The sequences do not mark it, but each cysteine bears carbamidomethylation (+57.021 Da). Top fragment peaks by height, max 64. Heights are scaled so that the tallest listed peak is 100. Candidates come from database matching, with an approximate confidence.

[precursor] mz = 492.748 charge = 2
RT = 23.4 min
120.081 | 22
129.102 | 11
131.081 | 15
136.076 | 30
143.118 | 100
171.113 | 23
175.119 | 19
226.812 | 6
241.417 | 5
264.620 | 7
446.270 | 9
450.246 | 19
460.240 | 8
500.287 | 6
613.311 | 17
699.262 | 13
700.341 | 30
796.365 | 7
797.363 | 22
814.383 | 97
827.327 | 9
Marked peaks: [(175.12, "y1 +R"), (450.25, "y3 +FQ"), (613.31, "y4 +Y"), (700.34, "y5 +S"), (814.38, "y6 +N"), (171.11, "b2 +AV"), (797.36, "y6-17"), (143.12, "a2"), (120.08, "F immonium"), (136.08, "Y immonium")]
Leading candidate: AVNSYFQR 0.99
PTMs: none; Elemental formula: C44H65N13O13; Matched intensity: 80%; Bonds covered: 5 of 7; Specificity: one end was not made by the enzyme; Stretches of unproven order: A1-V2, F6-Q7

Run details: Organism of origin: Olea europaea subsp. europaea. Conditions of this sample: strain: cultivar Galega vulgar, embryogenic line; material: conditioned culture medium (secretome). Digestion protease: trypsin. The experiment used Orbitrap Exploris 240 as its mass spectrometer.